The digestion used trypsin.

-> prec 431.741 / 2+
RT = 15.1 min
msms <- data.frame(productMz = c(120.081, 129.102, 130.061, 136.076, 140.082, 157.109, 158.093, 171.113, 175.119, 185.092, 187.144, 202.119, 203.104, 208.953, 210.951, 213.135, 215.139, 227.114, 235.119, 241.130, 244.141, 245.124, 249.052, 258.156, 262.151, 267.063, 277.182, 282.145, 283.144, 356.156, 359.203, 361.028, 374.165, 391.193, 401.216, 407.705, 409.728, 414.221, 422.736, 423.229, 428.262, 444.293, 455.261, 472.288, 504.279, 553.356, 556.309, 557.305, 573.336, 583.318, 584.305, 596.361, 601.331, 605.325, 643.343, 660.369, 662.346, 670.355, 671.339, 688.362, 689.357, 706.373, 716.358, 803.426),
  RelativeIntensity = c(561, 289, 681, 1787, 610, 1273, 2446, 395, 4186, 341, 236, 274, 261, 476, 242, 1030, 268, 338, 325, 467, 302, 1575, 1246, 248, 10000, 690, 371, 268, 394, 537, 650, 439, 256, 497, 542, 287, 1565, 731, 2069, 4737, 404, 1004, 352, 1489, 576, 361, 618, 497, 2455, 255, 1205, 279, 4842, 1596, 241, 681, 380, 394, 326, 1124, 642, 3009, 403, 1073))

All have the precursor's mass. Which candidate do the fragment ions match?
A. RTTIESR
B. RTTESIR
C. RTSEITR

The answer is A. Matching the b and y ions to the spectrum gives 11 for A, 7 for B and 5 for C.

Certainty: firm
Annotation: 175.119 y1, 262.151 y2, 391.193 y3, 504.279 y4, 605.325 y5, 706.373 y6, 258.156 b2, 359.203 b3, 472.288 b4, 601.331 b5, 688.362 b6, 157.109 y1-H2O, 158.093 y1-NH3, 244.141 y2-H2O, 245.124 y2-NH3, 374.165 y3-NH3, 241.130 b2-NH3, 455.261 b4-NH3, 583.318 b5-H2O, 584.305 b5-NH3, 670.355 b6-H2O, 671.339 b6-NH3, 444.293 a4, 573.336 a5, 660.369 a6, 422.736 prec-H2O++, 423.229 prec-NH3++, 185.092 TT-H2O internal, 187.144 TI-CO internal, 203.104 TT internal, 215.139 TI internal